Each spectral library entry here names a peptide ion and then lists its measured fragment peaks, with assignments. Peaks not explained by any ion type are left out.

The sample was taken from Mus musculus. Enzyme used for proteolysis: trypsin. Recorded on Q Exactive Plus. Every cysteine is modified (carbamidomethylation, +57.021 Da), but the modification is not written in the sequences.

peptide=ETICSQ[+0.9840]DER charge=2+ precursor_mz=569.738
84.045 / 11% immonium E-H2O
86.097 / 100% immonium L/I
102.055 / 7% a1+
133.043 / 29% immonium C(cam)
175.119 / 29% y1+
189.087 / 4% internal-SQ[+0.9840]-CO
203.102 / 11% a2+
213.087 / 29% b2-H2O+
217.081 / 9% internal-SQ[+0.9840]
231.098 / 14% b2+
274.121 / 4% internal-IC
304.161 / 54% y2+
326.171 / 11% b3-H2O+
548.231 / 12% y4+
635.261 / 52% y5+
778.263 / 11% y6-NH3+
795.292 / 82% y6+
908.375 / 20% y7+
Conf.: 0.99